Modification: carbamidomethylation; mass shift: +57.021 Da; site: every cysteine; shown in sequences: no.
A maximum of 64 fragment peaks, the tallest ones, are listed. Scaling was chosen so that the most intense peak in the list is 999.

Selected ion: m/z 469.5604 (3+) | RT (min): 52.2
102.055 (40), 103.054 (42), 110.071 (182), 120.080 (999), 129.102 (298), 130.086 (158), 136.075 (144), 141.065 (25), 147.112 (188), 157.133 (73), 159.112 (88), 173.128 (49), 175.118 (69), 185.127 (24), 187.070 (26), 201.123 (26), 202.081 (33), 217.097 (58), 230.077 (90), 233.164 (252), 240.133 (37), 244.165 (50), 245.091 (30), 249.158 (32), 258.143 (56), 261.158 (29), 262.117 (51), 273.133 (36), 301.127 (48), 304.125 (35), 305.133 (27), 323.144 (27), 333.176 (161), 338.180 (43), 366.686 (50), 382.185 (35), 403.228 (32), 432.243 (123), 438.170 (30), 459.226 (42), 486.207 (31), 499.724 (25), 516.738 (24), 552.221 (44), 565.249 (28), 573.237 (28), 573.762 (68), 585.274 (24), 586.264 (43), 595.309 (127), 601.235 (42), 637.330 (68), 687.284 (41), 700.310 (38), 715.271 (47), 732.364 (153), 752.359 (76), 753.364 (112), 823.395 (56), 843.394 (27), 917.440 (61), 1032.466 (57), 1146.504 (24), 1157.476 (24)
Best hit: LFNDGQHYVGEK (prob. 99%)
Modified residues: none | Precursor error: -2.3 ppm | Intensity explained: 72% | Backbone bonds with an ion: 8 of 11 | Protein's organism: Mytilus edulis | Precursor neutral mass: 1405.659 Da | Residues whose order the peaks leave open: L1-F2, G5-Q6, G10-E11
Assigned peaks: 147.112 is y1 | 333.176 is y3 | 432.243 is y4 | 595.309 is y5 | 732.364 is y6 | 366.686 is y6^2 | 917.440 is y8 | 459.226 is y8^2 | 1032.466 is y9 | 516.738 is y9^2 | 1146.504 is y10 | 573.762 is y10^2 | 261.158 is b2 | 129.102 is y1-H2O | 130.086 is y1-NH3 | 258.143 is y2-H2O | 843.394 is y7-NH3 | 565.249 is y10-NH3^2 | 233.164 is a2 | 187.070 is int. GE | 202.081 is int. ND-CO | 230.077 is int. ND | 262.117 is int. FN | 273.133 is int. HY-CO | 301.127 is int. HY | 323.144 is int. GQH | 438.170 is int. DGQH | 486.207 is int. GQHY | 102.055 is E immonium | 110.071 is H immonium | 120.080 is F immonium | 136.075 is Y immonium

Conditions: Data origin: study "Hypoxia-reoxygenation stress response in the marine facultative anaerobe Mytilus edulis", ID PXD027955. Sample source (organism): Mytilus edulis. Experimental condition: material: digestive gland mitochondria; extract: phosphoprotein enrichment; treatment: normoxic control. Digestion protease: trypsin. MS used: Q Exactive.